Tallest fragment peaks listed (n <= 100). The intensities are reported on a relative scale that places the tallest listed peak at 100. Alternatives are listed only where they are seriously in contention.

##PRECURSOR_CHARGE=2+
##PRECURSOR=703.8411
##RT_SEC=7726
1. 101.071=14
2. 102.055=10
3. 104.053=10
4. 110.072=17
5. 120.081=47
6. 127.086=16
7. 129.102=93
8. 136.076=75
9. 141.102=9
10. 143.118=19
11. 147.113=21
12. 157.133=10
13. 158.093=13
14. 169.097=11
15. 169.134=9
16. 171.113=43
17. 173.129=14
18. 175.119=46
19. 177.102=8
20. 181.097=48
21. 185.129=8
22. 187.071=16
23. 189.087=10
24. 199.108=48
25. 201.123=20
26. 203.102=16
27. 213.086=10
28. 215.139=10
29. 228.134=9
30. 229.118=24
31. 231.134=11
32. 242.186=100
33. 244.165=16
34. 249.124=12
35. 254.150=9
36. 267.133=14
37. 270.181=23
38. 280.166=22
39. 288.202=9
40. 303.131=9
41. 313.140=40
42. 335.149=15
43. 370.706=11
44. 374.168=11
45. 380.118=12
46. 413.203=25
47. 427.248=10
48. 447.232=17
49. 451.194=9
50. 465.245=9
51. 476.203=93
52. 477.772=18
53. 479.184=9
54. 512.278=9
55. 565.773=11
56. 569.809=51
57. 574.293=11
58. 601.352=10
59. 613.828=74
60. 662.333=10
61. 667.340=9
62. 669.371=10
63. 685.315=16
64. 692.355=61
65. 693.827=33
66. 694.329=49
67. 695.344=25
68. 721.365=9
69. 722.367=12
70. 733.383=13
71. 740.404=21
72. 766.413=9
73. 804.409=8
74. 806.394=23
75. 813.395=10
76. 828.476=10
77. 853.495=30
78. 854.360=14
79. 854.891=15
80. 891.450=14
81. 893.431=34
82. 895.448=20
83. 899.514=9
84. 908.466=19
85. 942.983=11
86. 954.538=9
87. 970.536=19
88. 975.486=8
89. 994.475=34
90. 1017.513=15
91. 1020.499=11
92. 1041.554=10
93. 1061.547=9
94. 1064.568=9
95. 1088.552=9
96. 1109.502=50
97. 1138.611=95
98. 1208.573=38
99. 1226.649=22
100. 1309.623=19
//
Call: PTVDTSNPFIC[+57.0215]R 0.99
Modified residues: carbamidomethylation on C11; Calculated monoisotopic mass: 1405.6660 Da; Share of listed intensity explained: 27%; Backbone bonds with an ion: 9 of 11; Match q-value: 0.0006; Measured neutral mass: 1405.668 Da; Peptide ends: one end was not made by the enzyme; Order not shown by the fragments: P8-I10
Fragment ions:
  175.119 y1
  335.149 y2
  692.355 y5
  806.394 y6
  893.431 y7
  994.475 y8
  1109.502 y9
  1208.573 y10
  1309.623 y11
  199.108 b2
  413.203 b4
  158.093 y1-NH3
  181.097 b2-H2O
  280.166 b3-H2O
  171.113 a2
  270.181 a3
  303.131 int TSN
  120.081 immonium F

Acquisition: Sample conditions: organism: Synechococcus; treatment: uninfected. The digest was prepared with trypsin. Instrument and fragmentation method: Q Exactive, HCD.